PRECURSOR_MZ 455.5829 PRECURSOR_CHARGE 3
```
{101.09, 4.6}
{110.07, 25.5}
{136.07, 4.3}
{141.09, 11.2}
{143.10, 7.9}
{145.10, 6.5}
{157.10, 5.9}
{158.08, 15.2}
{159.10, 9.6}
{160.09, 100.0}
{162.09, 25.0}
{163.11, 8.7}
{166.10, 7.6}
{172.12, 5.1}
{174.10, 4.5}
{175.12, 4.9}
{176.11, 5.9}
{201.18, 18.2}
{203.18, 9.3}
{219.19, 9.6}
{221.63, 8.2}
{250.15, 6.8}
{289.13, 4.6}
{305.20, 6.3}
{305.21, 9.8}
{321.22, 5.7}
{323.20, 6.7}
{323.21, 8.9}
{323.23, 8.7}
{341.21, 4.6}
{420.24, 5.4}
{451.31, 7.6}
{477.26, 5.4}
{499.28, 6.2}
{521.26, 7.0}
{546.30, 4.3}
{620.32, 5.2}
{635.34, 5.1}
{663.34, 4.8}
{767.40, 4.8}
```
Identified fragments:
  175.12 y1+ +R
  521.26 y5+
  620.32 y6+ +V
  767.40 y7+ +F
  499.28 b2+ +[iTRAQ8plex]-HG
  250.15 b2++
  289.13 y2-NH3+
  110.07 imm H
Peptide call: [iTRAQ8plex]-HGVFVGSAMR
Confidence in the match: firm
PTMs: an iTRAQ 8-plex tag on the N-terminus; Chemical formula: C53[13C]7H97N18[15N]O15S; Monoisotopic mass: 1363.7337 Da; Precursor mass error: -5.0 ppm; Share of listed intensity explained: 16%; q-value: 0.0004; Taxon: Mus musculus; Residues the ladder does not order: H1-G2, G6-M9

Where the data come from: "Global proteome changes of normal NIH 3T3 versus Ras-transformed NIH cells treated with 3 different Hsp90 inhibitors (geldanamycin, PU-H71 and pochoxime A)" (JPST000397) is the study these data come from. Sample species: Mus musculus. Experimental condition: material: cultured fibroblast cells; time: 24 h treatment; medium: DMEM with 10% fetal bovine serum; mixed in run: normal NIH-3T3 and Ras-transformed NIH-3T3 cells treated with vehicle (DMSO), geldanamycin, PU-H71 or pochoxime A. The protease used was trypsin. Source instrument: TripleTOF 5600.